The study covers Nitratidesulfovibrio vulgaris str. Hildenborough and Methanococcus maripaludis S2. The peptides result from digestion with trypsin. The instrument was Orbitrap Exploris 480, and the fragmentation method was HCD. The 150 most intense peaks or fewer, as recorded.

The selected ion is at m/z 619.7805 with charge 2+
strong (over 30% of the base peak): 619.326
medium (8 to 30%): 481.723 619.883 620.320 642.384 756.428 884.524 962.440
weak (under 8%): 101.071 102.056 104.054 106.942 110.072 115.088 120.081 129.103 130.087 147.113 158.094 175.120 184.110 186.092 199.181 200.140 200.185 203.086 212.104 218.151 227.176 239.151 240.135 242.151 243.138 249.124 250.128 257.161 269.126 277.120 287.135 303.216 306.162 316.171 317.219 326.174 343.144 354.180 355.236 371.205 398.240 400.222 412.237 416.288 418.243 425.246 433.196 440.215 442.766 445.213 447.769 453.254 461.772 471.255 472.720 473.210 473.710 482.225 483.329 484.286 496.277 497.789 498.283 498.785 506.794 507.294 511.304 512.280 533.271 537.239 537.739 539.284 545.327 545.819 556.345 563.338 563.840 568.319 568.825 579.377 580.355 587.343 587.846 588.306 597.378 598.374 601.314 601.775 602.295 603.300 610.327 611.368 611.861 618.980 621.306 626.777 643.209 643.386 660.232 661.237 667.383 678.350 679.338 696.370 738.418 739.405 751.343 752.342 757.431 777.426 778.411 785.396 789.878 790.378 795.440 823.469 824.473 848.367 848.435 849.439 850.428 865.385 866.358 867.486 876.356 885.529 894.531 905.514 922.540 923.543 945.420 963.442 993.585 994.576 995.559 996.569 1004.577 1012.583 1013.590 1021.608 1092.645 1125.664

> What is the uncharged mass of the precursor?
Using (m/z − 1.00728) × 2, the mass is 1237.546 Da.

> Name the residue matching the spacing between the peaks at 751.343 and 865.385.
Measured gap 114.042 versus residue mass 114.043: a match to asparagine (N).

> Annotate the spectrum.
175.12: y1 +R
303.22: y2 +K
418.24: y3 +D
533.27: y4 +D
751.34: y6 +MS
865.39: y7 +N
433.20: y7^2+
962.44: y8 +P
481.72: y8^2+
277.12: b2 +FE
158.09: y1-NH3
602.30: y5-H2O
848.37: y7-NH3
945.42: y8-NH3
472.72: y8-H2O^2+
473.21: y8-NH3^2+
537.24: y9-H2O^2+
249.12: a2
343.14: internal PNM
660.23: internal PNMSDD
102.06: imm(E)
104.05: imm(M)
120.08: imm(F)
250.13: a2 13C
473.71: y8-NH3^2+ 13C
482.23: y8^2+ 13C
537.74: y9-H2O^2+ 13C
603.30: y5-H2O 13C
661.24: internal PNMSDD 13C
752.34: y6 13C
963.44: y8 13C

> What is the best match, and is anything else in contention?
#1 FEPNMSDDKR - 0.99
Looks chimeric with: LLQKNPEVVAK [z=2] - y1 147.11, y2 218.15, b2 227.18, y3 317.22, b3 355.24, y4 416.29, b4 483.33, b5 597.38, y6 642.38, y7 756.43, b7 823.47, y8 884.52, b8 922.54, y9 1012.58, b9 1021.61, b10 1092.65, y10 1125.66